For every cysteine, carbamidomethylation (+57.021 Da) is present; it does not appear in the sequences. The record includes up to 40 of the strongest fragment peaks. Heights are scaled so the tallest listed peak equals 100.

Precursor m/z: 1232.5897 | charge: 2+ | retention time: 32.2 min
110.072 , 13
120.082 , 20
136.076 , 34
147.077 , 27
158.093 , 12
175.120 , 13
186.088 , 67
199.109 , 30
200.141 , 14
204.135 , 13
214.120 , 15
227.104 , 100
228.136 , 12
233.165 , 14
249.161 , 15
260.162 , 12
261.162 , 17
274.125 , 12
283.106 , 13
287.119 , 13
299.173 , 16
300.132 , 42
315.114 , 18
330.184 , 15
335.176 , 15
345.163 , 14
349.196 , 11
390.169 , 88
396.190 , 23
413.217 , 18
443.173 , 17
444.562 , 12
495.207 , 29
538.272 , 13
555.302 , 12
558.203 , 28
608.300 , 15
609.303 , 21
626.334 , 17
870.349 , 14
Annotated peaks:
m/z 158.09: a2
m/z 186.09: b2
m/z 204.14: y2
m/z 214.12: internal AAA
m/z 274.13: internal AAM
m/z 283.11: b3-NH3
m/z 299.17: internal ANI
m/z 300.13: b3
m/z 315.11: internal PGC
m/z 335.18: y3
m/z 345.16: internal AIC
m/z 396.19: b4-NH3
m/z 413.22: b4
m/z 443.17: internal PGCQ
m/z 495.21: y4
m/z 538.27: b6-NH3
m/z 558.20: internal PGCQD
m/z 608.30: y5
m/z 609.30: b7-NH3
m/z 626.33: b7
Interpretation: NANIAAAMVLPGCQDTGTAICMGK
Confidence in the match: probable
Competing matches: -
Calculated mass: 2463.1379 Da; Mass error: +10.9 ppm; Matched intensity: 46%; Cleavages seen: 8 of 23; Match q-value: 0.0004

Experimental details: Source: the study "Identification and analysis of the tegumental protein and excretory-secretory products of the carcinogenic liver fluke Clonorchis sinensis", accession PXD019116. Species in the dataset: Rattus norvegicus and Clonorchis sinensis. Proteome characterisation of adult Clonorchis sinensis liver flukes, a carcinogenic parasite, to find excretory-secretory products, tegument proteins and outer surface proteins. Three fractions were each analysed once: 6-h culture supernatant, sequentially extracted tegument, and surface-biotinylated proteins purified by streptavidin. Proteins in urea lysis buffer were acetone precipitated, reduced, alkylated and trypsin digested, then desalted on Strata X SPE. NanoLC (EASY-nLC 1000, C18) coupled to an LTQ Orbitrap Elite, data-dependent top-20 HCD. Recorded for this sample: time: adult stage. The proteins underwent trypsin digestion. MS used: LTQ Orbitrap Elite.